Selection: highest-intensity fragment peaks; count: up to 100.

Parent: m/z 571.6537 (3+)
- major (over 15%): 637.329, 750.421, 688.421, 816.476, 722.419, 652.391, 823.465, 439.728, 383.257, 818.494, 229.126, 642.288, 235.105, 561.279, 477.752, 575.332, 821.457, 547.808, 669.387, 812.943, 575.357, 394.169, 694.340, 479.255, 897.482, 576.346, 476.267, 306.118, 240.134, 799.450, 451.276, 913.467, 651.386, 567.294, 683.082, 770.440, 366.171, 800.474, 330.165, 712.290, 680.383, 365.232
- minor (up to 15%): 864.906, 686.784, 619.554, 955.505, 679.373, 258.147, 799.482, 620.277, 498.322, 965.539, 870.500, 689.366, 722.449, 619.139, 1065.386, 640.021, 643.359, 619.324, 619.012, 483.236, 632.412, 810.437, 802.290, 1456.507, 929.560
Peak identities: 476.267 = y4 | 575.332 = y5 | 688.421 = y6 | 816.476 = y7 | 821.457 = y14++ | 637.329 = b6 | 750.421 = b7 | 897.482 = b8 | 258.147 = y2-H2O | 799.450 = y7-NH3 | 812.943 = y14-NH3++ | 619.324 = b6-H2O | 722.419 = a7 | 330.165 = int. SIE | 479.255 = int. LIHD
Peptide: ASLIHDIFQLVSIEK
P(correct): 99%
Molecular formula: C79H129N19O23 | Theoretical neutral mass: 1711.9509 Da | Explained intensity: 38% | Residues whose order the peaks leave open: S2-D6, S12-K15

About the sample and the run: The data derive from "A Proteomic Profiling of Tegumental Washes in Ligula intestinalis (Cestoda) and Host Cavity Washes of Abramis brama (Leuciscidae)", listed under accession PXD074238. Sample details: extract: PBS wash with protease inhibitors. Protein digestion was performed with trypsin. Which instrument? timsTOF Pro.